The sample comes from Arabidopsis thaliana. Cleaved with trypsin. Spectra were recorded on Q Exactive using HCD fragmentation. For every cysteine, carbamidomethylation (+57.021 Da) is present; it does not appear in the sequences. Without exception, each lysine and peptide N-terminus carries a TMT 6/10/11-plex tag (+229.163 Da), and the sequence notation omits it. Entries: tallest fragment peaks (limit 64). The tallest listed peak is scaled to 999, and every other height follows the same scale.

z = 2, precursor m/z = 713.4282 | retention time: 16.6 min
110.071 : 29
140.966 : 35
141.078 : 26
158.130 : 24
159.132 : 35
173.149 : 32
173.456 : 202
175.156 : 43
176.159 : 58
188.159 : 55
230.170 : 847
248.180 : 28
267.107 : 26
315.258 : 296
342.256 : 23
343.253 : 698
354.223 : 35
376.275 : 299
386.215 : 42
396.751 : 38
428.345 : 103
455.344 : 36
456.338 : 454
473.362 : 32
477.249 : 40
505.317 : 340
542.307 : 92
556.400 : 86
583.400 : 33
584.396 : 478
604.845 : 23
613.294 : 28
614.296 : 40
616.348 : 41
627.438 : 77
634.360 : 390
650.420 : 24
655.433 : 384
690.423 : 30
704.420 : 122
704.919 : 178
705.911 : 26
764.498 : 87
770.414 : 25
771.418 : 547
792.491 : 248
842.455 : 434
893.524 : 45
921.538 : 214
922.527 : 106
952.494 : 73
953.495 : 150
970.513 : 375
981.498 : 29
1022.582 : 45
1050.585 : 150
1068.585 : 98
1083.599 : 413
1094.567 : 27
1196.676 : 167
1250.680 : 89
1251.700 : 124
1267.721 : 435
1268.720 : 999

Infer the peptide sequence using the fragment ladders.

Precursor at m/z 713.4282 and 2+, hence neutral mass 1424.842 Da.

y-ion series, C-terminus onward, starting at 19.018 (water plus a proton):
y1 376.275: +357.257 = K(+229.16)
y2 505.317: +129.042 = E
y3 634.360: +129.043 = E
y4 771.418: +137.058 = H
y5 842.455: +71.037 = A
y6 970.513: +128.058 = Q
y7 1083.599: +113.086 = L/I
Mass difference, last y ion to MH+: 342.25 = L/I with the terminal +229.16

From the N-terminus, the b series, with one proton (1.007) as its origin:
b1 343.253: +342.246 = L/I with the terminal +229.16
b2 456.338: +113.085 = L/I
b3 584.396: +128.058 = Q
b4 655.433: +71.037 = A
b5 792.491: +137.058 = H
b6 921.538: +129.047 = E
b7 1050.585: +129.047 = E
Going from the last b ion to the whole peptide (MH+ minus water): 357.25 = K(+229.16)

The peptide in the match is LIQAHEEK, at 1424.839 Da by calculation. The masses do not tell L from I, so that choice is not read from the ladders.

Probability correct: 99%
Peaks accounted for: Imm-H 110.071; whole tag 230.170; int(HE) 267.107; a1 315.258; b1 343.253; y1 376.275; y4^2 386.215; b5^2 396.751; a2 428.345; b2 456.338; y6-17^2 477.249; y2 505.317; y7^2 542.307; a3 556.400; b3 584.396; y3-18 616.348; a4 627.438; y3 634.360; b4 655.433; precursor-18^2 704.420; precursor-17^2 704.919; a5 764.498; y4 771.418; b5 792.491; y5 842.455; b6 921.538; y6-17 953.495; y6 970.513; a7 1022.582; b7 1050.585; y7 1083.599